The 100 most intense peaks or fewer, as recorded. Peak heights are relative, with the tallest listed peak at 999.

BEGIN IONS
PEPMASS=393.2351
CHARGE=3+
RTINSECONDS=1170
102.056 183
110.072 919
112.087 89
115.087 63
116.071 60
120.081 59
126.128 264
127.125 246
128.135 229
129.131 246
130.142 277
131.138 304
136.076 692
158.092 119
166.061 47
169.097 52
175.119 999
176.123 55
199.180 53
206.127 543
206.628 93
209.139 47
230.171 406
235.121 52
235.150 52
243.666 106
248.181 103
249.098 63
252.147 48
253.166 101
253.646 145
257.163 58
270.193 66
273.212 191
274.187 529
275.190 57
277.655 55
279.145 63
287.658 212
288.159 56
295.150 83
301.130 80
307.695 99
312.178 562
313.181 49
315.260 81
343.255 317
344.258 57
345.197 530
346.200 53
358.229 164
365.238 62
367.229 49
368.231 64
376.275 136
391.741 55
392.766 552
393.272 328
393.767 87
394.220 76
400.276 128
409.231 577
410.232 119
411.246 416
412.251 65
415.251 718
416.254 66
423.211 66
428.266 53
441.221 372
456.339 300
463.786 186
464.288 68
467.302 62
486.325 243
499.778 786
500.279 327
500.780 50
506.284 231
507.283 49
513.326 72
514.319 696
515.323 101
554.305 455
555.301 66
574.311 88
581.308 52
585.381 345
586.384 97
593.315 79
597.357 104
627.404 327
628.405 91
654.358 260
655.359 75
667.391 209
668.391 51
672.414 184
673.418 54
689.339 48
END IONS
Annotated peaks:
y1	175.119
y2	312.178
y3	409.231
y4	506.284
y4++	253.646
y5	593.315
b1	343.255
b2	456.339
b3	585.381
b4	672.414
y1-NH3	158.092
y2-NH3	295.150
a1	315.260
imm E	102.056
imm H	110.072
imm R-NH3	112.087
cleaved tag	230.171
reporter	126.128
reporter	127.125
reporter	128.135
reporter	129.131
reporter	130.142
reporter	131.138
y1 13C	176.123
y2 13C	313.181
b1 13C	344.258
y3 13C	410.232
y4 13C	507.283
b3 13C	586.384
b4 13C	673.418
Proposed sequence: [+229.1629]-IIESPPHR
Conf.: very high, 99%
Molecular formula: C50[13C]4H89N14[15N]O14
Monoisotopic mass: 1176.6818 Da
Backbone bonds with an ion: 7 of 7
Order not fixed by the main ion series: none

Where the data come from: Origin (species): Rattus norvegicus. Enzyme: trypsin. Note that the data were acquired on Q Exactive HF with HCD fragmentation.